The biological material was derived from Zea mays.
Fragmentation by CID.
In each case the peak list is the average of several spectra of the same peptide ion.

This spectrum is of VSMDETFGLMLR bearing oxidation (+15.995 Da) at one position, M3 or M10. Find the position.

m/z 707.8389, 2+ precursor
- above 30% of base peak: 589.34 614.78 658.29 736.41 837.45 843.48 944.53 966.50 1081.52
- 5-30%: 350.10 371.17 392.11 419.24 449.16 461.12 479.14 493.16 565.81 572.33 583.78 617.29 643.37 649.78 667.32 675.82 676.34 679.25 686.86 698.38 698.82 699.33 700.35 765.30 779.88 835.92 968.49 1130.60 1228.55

Agreement with y5 at 589.34, y6 at 736.41 and y7 at 837.45 is found for M3 but not for M10. The modification sits at M3, so the peptide is VSM[Oxidation]DETFGLMLR.

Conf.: almost certain
Matched peaks: y3 +MLR (419.24), y5 +GL (589.34), y6 +F (736.41), y7 +T (837.45), y8 +E (966.50), y9 +D (1081.52), y10 +M[Oxidation] (1228.55), y10(2+) (614.78), y11(2+) +S (658.29), b4 (449.16), b6 +ET (679.25), y5-NH3 (572.33), y11-NH3(2+) (649.78), p-CH4SO(2+) (675.82), p-H2O(2+) (698.82), SM[Oxidation]D internal (350.10), M[Oxidation]DE internal (392.11), SM[Oxidation]DE internal (479.14), M[Oxidation]DET internal (493.16), p-CH4SO(2+) M+1 (676.34)